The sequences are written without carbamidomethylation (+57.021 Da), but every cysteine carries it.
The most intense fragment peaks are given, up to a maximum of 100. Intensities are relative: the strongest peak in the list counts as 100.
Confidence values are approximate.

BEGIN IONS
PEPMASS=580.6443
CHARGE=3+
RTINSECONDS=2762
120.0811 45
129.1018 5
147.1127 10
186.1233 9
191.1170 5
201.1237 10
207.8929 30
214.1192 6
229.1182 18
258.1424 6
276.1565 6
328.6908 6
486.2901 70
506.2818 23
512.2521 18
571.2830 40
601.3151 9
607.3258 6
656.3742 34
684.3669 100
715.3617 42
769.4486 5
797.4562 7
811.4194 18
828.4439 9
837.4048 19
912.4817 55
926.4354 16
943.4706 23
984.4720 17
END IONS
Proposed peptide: LRDEGLLDLNDPLEK (high)
Elemental formula: C75H126N20O27 | Explained intensity: 72% | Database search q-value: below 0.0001 | Protein match: Beta-lactamase class C (RAM_43420, A0A9R0P6Q0) | Location: 72-86 | Organism: Amycolatopsis mediterranei | Precursor neutral mass: 1738.911 Da
What each peak is: 684.3669 is b6, 486.2901 is y4, 912.4817 is b8, 715.3617 is y6, 571.2830 is b5, 656.3742 is a6, 943.4706 is y8, 229.1182 is internal LD, 811.4194 is y7-NH3, 926.4354 is y8-NH3, 201.1237 is internal LD-CO, 147.1127 is y1, 828.4439 is y7, 601.3151 is y5, 797.4562 is b7, 258.1424 is y2-H2O, 276.1565 is y2, 129.1018 is y1-H2O

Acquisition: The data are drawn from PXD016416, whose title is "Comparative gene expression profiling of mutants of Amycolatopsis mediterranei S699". The biological source of the sample is Amycolatopsis mediterranei S699. Sample conditions: material: cells. Digestion protease: trypsin. The measurements were made on Q Exactive.